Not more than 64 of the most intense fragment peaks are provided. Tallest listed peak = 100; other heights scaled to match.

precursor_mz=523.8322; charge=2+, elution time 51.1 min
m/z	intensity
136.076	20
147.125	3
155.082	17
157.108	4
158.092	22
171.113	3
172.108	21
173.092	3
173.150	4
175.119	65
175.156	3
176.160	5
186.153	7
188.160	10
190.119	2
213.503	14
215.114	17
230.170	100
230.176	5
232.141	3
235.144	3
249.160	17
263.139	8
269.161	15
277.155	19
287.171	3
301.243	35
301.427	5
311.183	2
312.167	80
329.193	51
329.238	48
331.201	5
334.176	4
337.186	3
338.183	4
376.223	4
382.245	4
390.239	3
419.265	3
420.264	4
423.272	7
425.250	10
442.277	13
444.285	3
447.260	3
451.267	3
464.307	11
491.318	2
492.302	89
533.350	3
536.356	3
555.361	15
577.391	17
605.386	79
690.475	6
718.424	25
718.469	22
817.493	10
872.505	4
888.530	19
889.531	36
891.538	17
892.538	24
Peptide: (+229.16)-VYLLPGR, 0.99
PTMs: a TMT 6/10/11-plex tag on the N-terminus
Molecular formula: C47[13C]4H84N11[15N]O11
Theoretical neutral mass: 1045.6487 Da
Mass error: +1.1 ppm
Explained intensity: 74%
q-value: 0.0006
Source protein: Protein piccolo (Pclo, Q9QYX7)
Fragment ions: 136.076 = Y immonium, 155.082 = int(PG), 157.108 = y(1)-H2O, 158.092 = y(1)-NH3, 175.119 = y(1), 215.114 = y(2)-NH3, 230.170 = intact tag, 232.141 = y(2), 249.160 = int(YL-CO), 277.155 = int(YL), 301.243 = a(1), 311.183 = y(3)-H2O, 312.167 = y(3)-NH3, 329.193 = y(3), 329.238 = b(1), 390.239 = int(YLL), 425.250 = y(4)-NH3, 442.277 = y(4), 464.307 = a(2), 492.302 = b(2), 555.361 = y(5), 577.391 = a(3), 605.386 = b(3), 690.475 = a(4), 718.424 = y(6), 718.469 = b(4)

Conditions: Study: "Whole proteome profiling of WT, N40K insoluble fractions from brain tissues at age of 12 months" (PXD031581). Origin (species): Mus musculus. The protease used was trypsin. For these measurements the instrument was Q Exactive HF and fragmentation was done by HCD.